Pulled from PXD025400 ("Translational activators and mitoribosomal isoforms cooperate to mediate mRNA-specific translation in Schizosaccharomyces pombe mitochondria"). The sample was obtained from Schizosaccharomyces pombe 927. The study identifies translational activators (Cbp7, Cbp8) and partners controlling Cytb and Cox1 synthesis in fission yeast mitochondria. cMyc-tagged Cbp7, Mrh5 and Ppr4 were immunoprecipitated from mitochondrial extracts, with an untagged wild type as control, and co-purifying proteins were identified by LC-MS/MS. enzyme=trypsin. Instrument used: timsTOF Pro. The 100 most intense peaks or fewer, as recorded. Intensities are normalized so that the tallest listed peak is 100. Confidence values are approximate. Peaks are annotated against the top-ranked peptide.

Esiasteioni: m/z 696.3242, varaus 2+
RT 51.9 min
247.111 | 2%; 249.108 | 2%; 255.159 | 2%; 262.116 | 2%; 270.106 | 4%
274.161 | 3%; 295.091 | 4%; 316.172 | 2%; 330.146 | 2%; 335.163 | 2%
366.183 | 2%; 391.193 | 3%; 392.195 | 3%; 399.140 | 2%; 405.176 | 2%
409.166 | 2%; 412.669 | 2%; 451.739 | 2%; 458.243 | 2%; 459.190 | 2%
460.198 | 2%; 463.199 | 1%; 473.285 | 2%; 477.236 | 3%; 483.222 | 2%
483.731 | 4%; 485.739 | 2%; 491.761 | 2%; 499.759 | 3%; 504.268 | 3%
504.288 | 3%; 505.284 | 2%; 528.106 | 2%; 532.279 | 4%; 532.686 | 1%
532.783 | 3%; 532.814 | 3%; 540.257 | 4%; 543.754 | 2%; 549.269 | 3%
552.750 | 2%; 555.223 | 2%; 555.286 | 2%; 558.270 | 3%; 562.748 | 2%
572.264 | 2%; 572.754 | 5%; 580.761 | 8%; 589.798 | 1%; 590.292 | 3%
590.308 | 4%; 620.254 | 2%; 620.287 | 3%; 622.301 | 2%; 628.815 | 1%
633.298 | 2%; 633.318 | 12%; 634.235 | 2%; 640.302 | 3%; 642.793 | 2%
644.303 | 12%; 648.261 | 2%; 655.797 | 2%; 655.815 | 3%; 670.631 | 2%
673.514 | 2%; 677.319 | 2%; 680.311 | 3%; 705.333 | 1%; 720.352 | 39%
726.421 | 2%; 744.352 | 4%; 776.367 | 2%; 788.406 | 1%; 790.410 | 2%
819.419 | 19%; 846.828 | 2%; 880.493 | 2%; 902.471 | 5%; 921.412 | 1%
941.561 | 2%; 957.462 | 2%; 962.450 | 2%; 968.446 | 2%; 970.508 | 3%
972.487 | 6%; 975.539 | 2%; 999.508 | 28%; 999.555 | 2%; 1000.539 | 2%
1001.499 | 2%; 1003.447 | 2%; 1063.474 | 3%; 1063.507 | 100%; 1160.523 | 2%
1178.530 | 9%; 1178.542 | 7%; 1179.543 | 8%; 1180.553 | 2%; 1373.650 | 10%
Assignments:
391.193 → y3
633.318 → y5
720.352 → y6
819.419 → y7
483.731 → y8^2
1063.507 → y9
1178.530 → y10
999.508 → y9-64
1160.523 → y10-18
580.761 → y10-18^2
409.166 → b4-17
555.223 → b5-18
247.111 → internal-M[+15.9949]V
459.190 → internal-VDPM[+15.9949]
1179.543 → y10 M+1
1180.553 → y10 M+2
First choice: NVDPM[+15.9949]VSELSER (confident)
Calculated monoisotopic mass: 1390.6398 Da | Intensity explained: 52% | Taxon: Schizosaccharomyces pombe | Neutral mass: 1390.634 Da